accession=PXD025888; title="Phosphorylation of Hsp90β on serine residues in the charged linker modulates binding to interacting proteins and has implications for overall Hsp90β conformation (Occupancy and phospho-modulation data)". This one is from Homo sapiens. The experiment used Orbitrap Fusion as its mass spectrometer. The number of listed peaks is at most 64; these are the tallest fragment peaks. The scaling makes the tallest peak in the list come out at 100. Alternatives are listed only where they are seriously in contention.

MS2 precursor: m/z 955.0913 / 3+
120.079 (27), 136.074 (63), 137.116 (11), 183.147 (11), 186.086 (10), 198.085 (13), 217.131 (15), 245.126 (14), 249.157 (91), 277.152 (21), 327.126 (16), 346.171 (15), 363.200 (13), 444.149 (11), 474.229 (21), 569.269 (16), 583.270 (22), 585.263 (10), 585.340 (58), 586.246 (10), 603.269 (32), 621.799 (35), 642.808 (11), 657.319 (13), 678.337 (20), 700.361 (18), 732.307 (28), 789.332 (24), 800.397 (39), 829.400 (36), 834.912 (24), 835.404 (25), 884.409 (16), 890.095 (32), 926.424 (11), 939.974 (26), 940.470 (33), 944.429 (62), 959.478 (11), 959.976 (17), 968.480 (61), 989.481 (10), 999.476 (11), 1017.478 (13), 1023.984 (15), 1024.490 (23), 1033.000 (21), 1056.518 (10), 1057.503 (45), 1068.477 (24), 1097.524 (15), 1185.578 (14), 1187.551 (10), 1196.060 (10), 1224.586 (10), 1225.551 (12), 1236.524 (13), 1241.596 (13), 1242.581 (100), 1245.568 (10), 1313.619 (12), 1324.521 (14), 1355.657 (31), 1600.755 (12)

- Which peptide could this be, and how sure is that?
  YIS[+79.9663]QEEGPLS[+79.9663]PFLGQLDEDYR[+10.0083]TK[+8.0142] (prob. 0.99)

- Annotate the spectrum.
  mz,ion
120.079,y2-NH3++
136.074,immonium Y
137.116,y1-H2O
186.086,internal GQ
217.131,internal PF-CO
245.126,internal PF
249.157,a2
277.152,b2
346.171,b3-H3PO4
444.149,b3
474.229,b4-H3PO4
585.340,y4
603.269,b5-H3PO4
621.799,y10++
678.337,y11++
700.361,y5
732.307,b6-H3PO4
789.332,b7-H3PO4
800.397,y13++
829.400,y6
834.912,y14-H3PO4++
835.404,y14-H3PO4++ isotope
926.424,y7-H2O
939.974,y16-H3PO4++
940.470,y16-H3PO4++ isotope
944.429,y7
968.480,y17-H3PO4++
999.476,b9-H3PO4
1017.478,y17++
1033.000,y18-H3PO4++
1057.503,y8
1097.524,y19-H3PO4++
1185.578,y9
1224.586,y10-H2O
1225.551,y10-NH3
1242.581,y10
1355.657,y11

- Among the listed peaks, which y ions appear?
  y4, y5, y6, y7, y8, y9, y10, y11, y13 and y17.

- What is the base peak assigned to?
  That's y10 at m/z 1242.581, in other words the last 10 residues (GQLDEDYRTK), charge 1+.

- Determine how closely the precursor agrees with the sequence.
  m/z (calc) = 955.0913; error = 0.0 ppm.